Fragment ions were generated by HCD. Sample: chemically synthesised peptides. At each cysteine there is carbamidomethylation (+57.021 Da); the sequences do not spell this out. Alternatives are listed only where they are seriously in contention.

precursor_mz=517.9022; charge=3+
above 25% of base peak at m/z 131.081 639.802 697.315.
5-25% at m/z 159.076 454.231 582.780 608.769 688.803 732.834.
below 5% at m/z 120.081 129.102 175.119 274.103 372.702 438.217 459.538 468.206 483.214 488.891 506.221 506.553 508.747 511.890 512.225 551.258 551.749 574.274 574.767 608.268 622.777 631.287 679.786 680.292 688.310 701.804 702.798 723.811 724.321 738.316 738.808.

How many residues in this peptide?
Length: 12 residues.

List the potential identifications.
SADNQEYFERHR
Certainty: 99%
Also possible: nothing close

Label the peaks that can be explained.
y1+ 175.119, y5++ 372.702, y6++ 454.231, y8++ 582.780, y9++ 639.802, y10++ 697.315, y11++ 732.834, y11+++ 488.891, b2+ 159.076, b3+ 274.103, y9-NH3++ 631.287, y10-H2O++ 688.310, y10-NH3++ 688.803, y11-NH3++ 724.321, b11-H2O++ 680.292, a2+ 131.081, prec-NH3+++ 512.225, Imm-F 120.081